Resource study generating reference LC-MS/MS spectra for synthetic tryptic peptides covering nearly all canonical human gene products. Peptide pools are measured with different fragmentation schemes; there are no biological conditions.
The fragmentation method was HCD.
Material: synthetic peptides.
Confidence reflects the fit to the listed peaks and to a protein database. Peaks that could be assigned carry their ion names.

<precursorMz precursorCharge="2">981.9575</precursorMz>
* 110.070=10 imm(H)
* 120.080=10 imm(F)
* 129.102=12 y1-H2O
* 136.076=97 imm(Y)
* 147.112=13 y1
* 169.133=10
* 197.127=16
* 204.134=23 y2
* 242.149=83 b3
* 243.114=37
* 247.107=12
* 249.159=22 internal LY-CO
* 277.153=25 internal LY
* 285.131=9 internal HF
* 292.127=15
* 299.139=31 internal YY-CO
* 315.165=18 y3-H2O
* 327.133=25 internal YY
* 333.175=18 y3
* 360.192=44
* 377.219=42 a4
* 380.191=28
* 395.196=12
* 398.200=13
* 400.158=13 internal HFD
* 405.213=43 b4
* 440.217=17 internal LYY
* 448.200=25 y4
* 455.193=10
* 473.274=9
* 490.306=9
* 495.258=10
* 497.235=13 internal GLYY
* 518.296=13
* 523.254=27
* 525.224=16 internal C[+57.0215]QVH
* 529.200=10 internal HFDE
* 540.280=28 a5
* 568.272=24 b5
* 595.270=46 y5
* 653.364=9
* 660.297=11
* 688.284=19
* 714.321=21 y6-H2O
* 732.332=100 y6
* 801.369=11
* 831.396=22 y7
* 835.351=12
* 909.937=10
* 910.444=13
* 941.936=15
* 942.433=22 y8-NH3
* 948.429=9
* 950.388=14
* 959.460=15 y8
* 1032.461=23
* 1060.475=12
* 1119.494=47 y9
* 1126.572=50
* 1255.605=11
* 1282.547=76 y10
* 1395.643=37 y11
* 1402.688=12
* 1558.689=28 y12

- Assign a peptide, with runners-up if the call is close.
  1. AGLYYLYC[+57.0215]QVHFDEGK (prob. 0.99)

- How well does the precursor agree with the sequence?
  The error is +1.2 ppm, given a calculated m/z of 981.9564.

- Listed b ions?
  b3, b4 and b5.